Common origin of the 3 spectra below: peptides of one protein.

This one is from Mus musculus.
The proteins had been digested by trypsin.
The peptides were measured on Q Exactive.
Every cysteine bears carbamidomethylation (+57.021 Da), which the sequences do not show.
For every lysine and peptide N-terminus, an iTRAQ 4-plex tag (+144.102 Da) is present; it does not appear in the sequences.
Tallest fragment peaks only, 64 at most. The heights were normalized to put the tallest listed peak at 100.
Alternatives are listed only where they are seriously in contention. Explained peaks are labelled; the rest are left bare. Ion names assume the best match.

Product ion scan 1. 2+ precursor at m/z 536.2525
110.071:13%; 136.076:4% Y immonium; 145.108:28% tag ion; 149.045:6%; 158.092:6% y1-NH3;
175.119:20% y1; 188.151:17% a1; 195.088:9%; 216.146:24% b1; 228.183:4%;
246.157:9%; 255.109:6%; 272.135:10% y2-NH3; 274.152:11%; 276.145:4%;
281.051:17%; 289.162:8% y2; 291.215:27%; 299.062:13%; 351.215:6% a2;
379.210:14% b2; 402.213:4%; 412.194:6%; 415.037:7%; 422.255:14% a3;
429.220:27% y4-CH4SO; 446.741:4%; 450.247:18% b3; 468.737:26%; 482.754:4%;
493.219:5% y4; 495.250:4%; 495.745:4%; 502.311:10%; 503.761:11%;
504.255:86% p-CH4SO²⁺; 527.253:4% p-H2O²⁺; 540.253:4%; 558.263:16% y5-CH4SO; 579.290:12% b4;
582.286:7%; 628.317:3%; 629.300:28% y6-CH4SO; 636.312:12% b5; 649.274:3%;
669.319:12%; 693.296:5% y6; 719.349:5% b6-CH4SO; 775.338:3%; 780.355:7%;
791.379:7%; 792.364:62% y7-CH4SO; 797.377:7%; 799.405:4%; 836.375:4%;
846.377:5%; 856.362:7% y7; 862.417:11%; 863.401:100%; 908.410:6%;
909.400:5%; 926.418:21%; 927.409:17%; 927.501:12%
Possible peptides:
  AYAEGM[+15.9949]NR - 0.99

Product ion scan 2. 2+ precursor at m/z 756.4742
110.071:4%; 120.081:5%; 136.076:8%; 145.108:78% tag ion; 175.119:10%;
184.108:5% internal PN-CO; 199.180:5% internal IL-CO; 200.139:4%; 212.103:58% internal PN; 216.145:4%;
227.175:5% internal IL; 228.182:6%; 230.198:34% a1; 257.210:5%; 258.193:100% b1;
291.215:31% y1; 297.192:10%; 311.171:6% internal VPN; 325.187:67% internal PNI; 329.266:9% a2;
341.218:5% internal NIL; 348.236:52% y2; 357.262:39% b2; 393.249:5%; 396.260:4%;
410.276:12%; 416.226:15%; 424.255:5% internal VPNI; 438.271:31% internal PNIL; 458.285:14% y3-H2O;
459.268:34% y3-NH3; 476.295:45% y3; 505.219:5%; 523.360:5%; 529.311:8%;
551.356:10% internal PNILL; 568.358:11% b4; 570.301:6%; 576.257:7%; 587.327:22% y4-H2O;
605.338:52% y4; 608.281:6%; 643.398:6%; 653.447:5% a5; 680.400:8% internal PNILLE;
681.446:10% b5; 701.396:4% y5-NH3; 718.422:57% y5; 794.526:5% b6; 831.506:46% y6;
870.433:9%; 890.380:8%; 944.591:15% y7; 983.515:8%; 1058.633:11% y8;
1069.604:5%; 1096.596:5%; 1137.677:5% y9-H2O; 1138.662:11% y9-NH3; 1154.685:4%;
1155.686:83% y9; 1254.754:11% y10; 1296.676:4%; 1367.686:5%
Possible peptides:
  IVPNILLEQGK - 0.99

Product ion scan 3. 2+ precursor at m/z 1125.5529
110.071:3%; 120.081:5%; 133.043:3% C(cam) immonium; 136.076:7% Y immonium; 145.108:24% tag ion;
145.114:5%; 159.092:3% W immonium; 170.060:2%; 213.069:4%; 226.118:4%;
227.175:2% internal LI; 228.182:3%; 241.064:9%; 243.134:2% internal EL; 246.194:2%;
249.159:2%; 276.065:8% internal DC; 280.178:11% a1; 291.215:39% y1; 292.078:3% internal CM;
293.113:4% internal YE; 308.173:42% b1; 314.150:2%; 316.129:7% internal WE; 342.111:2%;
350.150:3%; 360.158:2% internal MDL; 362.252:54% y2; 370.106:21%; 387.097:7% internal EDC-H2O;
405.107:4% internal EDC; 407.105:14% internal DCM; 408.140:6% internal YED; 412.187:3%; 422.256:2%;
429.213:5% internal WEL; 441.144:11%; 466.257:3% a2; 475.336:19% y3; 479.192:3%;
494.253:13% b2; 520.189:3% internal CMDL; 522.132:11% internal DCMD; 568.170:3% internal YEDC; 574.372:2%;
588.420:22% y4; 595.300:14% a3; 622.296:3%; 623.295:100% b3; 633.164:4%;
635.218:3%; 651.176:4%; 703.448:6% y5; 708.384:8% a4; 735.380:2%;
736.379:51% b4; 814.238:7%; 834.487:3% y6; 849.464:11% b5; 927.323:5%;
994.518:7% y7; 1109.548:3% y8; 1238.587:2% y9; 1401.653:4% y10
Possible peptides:
  YWELIYEDCMDLIAK - 0.99

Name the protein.
Citrate synthase, mitochondrial (Cs, Q9CZU6).

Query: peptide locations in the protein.
AYAEGMNR (184-191), YWELIYEDCMDLIAK (194-208), IVPNILLEQGK (383-393).

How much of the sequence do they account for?
They cover 7% of the protein, 34 of its 464 residues.